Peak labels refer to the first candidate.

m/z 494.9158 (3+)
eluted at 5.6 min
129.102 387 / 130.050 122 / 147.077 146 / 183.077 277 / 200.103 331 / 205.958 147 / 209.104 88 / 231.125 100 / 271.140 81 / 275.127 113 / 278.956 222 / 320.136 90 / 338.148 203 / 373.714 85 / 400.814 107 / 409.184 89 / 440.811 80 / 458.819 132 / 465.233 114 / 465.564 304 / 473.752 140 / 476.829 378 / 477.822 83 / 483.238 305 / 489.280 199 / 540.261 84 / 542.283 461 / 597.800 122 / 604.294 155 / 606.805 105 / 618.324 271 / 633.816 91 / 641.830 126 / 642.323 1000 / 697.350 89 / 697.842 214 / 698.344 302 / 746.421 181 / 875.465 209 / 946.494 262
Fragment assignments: y3 489.280, y4 618.324, y5 746.421, y5^2 373.714, y6 875.465, y7 946.494, y7^2 473.752, y8^2 542.283, y9^2 606.805, y10^2 642.323, b2 200.103, b3 271.140, y7-NH3^2 465.233, y9-H2O^2 597.800, y10-NH3^2 633.816, y11-H2O^2 697.350, y11-NH3^2 697.842, b2-NH3 183.077, internal-HA 209.104, internal-AEH-H2O 320.136, internal-AEH 338.148, internal-AEHA 409.184, y11-NH3^2+i 698.344
Potential peptides:
  AQAEHAEKEK(cam)ER (toss-up, 40%)
  AQAEHAEKEKE(cam)R (long shot, 30%)
The site of the modification is ambiguous.

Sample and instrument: The sample under study is from Homo sapiens. Proteins were subjected to digestion with trypsin. Spectra were recorded on Orbitrap Fusion Lumos using HCD fragmentation.